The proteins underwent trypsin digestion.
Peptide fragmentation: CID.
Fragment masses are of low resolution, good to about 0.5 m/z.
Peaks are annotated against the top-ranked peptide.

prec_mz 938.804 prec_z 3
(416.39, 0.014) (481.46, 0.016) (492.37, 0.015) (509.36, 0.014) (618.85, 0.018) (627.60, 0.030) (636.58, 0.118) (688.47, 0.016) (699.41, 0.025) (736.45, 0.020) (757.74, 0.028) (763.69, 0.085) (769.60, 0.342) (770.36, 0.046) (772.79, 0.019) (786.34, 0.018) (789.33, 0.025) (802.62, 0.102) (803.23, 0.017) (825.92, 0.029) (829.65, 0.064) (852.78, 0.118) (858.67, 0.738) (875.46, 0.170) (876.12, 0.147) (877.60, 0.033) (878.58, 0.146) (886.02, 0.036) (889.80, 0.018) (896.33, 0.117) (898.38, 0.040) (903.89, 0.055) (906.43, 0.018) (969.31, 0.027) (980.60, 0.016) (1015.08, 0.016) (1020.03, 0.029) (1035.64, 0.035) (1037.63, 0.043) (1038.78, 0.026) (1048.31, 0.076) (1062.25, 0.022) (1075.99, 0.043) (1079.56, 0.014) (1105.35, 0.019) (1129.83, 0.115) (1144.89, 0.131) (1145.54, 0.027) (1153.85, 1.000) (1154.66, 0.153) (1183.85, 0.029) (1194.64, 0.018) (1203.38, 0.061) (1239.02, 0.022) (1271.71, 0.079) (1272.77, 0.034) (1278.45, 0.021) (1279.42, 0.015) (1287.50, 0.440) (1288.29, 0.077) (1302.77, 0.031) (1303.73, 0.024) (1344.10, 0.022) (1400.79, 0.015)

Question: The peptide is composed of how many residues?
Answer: The peptide has 28 residues.

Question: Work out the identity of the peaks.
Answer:
y10	1037.63
y12 +PH	1271.71
y12 2+	636.58
y16 2+	829.65
y19 2+ +AAH	969.31
y21 2+ +GT	1048.31
y23 2+ +PN	1153.85
y23 3+	769.60
y24 2+ +V	1203.38
y24 3+	802.62
y26 2+ +PA	1287.50
y26 3+	858.67
y27 3+ +I	896.33
b9	878.58
y23-H2O 2+	1144.89
a12	1129.83
b16-H2O 2+ or y23-H2O 3+	763.69
y10 13C	1038.78
y12 13C	1272.77

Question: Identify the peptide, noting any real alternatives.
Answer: KIPAVPNGTAAHGEAEPHGGHSGPELQR (confidence 99%)